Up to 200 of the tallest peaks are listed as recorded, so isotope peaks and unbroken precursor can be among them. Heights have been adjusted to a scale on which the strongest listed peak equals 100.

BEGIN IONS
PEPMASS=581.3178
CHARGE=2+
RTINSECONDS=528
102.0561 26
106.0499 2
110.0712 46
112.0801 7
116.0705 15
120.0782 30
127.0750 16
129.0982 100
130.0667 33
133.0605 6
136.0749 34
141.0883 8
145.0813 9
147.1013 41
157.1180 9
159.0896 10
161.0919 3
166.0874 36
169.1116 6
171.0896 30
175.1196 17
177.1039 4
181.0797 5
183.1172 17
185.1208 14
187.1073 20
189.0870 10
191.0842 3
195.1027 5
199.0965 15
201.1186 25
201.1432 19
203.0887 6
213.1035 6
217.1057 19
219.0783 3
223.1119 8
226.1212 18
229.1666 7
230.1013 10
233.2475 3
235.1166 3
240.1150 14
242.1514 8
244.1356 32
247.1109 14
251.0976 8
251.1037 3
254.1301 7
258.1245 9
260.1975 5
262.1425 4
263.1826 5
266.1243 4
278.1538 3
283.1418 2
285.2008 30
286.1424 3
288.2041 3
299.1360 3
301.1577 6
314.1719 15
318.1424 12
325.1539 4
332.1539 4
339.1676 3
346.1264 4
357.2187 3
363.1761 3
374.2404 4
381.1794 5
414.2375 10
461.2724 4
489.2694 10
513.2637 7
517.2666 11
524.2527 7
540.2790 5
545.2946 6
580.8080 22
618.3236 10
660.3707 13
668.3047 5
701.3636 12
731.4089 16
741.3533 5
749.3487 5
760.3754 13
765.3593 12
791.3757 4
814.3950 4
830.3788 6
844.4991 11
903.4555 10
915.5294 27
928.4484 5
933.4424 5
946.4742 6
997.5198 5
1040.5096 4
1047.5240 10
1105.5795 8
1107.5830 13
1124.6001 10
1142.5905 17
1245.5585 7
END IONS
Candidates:
* VM(ox)ALAAQSNLK [90%]
Theoretical neutral mass: 1160.6223 Da
Matched intensity: 11%
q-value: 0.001
Precursor neutral mass: 1160.621 Da
Peak identities: 247.1109 (b(2)); 260.1975 (y(2)); 318.1424 (b(3)); 357.2187 (y(3)-NH3); 374.2404 (y(3)); 414.2375 (y(8)-NH3++); 461.2724 (y(4)); 660.3707 (y(6)); 701.3636 (b(7)); 731.4089 (y(7)); 844.4991 (y(8)); 915.5294 (y(9)); 997.5198 (b(10)-H2O)

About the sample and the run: Enzymatic digestion was performed using trypsin.